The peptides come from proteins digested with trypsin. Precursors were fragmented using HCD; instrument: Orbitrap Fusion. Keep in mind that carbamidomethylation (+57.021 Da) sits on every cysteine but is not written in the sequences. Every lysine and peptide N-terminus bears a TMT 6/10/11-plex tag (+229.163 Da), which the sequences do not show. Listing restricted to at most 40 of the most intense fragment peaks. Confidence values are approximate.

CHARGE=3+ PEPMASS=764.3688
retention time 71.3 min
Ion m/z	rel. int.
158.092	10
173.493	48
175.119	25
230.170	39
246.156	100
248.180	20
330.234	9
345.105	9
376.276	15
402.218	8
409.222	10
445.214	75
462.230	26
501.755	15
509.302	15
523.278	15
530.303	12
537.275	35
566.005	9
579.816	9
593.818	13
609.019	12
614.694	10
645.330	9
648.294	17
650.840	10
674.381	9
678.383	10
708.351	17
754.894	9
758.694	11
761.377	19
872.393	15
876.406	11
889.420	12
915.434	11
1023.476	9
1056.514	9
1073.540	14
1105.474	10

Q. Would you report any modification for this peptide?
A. No.

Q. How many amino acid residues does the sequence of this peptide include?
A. The peptide has 19 residues.

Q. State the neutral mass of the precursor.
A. 2290.085 Da [(m/z − 1.00728) × 3].

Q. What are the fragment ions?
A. 175.119: y1 +R; 246.156: y2 +A; 462.230: y4 +TD; 648.294: y6 +AD; 761.377: y7 +L; 876.406: y8 +D; 1105.474: y10 +ND; 402.218: b2 +GD; 889.420: b6; 445.214: b6++; 501.755: b7++ +L; 1073.540: b8 +A; 537.275: b8++; 593.818: b9++ +I; 650.840: b10++ +N; 708.351: b11++ +D; 915.434: b15++; 1023.476: b17++ +TD; 158.092: y1-NH3; 872.393: b6-NH3; 1056.514: b8-NH3; 758.694: prec-NH3+++; 345.105: int NDD; 230.170: intact tag

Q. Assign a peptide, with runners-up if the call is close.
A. GDRSEDLAINDDLADTDAR 0.99

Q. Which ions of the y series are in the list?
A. y1, y2, y4, y6, y7, y8 and y10.

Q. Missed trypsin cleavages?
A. The enzyme failed to cut after R3, giving a count of 1.

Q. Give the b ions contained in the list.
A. b2, b6, b7, b8, b9, b10, b11, b15 and b17.